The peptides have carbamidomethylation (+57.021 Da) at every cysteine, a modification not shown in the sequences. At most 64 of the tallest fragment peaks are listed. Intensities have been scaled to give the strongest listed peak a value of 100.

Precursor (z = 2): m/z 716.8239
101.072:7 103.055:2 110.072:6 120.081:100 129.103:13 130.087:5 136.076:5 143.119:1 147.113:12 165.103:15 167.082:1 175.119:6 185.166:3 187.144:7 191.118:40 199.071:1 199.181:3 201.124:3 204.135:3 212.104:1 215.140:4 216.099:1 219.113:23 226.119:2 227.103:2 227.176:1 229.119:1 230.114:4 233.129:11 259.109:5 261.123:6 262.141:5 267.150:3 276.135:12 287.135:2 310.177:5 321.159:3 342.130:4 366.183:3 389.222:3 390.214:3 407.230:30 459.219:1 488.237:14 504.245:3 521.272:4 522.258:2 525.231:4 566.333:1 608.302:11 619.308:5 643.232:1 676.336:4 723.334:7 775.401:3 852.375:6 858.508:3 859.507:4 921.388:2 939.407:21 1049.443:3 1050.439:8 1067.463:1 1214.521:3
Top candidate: AFFQSEDSNPYK (almost certain)
Chemical formula: C65H89N15O22 | Calculated mass: 1431.6307 Da | Precursor mass error: +1.8 ppm | Share of listed intensity explained: 72% | Cleavages seen: 10 of 11 | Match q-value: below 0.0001 | Protein match: V-type proton ATPase subunit H (vma-13, Q7SGA4) | Protein positions: 106-117 | Residues whose order the peaks leave open: A1-F2
Fragment matches:
101.072 7 immonium Q
103.055 2 unknown
110.072 6 unknown
120.081 100 immonium F
129.103 13 y1-H2O
130.087 5 y1-NH3
136.076 5 immonium Y
143.119 1 unknown
147.113 12 y1
165.103 15 unknown
167.082 1 unknown
175.119 6 unknown
185.166 3 unknown
187.144 7 unknown
191.118 40 a2
199.071 1 unknown
199.181 3 unknown
201.124 3 unknown
204.135 3 unknown
212.104 1 internal NP
215.140 4 unknown
216.099 1 internal QS
219.113 23 b2
226.119 2 unknown
227.103 2 unknown
227.176 1 unknown
229.119 1 unknown
230.114 4 unknown
233.129 11 internal PY-CO
259.109 5 unknown
261.123 6 internal PY
262.141 5 unknown
267.150 3 unknown
276.135 12 internal FQ
287.135 2 unknown
310.177 5 y2
321.159 3 unknown
342.130 4 unknown
366.183 3 b3
389.222 3 y3-H2O
390.214 3 unknown
407.230 30 y3
459.219 1 unknown
488.237 14 unknown
504.245 3 y4-NH3
521.272 4 y4
522.258 2 unknown
525.231 4 y9-H2O^2
566.333 1 unknown
608.302 11 y5
619.308 5 unknown
643.232 1 unknown
676.336 4 unknown
723.334 7 y6
775.401 3 unknown
852.375 6 y7
858.508 3 unknown
859.507 4 unknown
921.388 2 y8-H2O
939.407 21 y8
1049.443 3 unknown
1050.439 8 y9-NH3
1067.463 1 y9
1214.521 3 unknown

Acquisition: Sample from Neurospora crassa. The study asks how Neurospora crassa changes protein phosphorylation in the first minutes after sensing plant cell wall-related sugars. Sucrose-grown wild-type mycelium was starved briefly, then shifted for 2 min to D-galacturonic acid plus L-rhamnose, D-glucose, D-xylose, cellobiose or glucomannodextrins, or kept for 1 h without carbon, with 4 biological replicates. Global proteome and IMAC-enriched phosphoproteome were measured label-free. The protease used was trypsin. Note that the instrument was Q Exactive.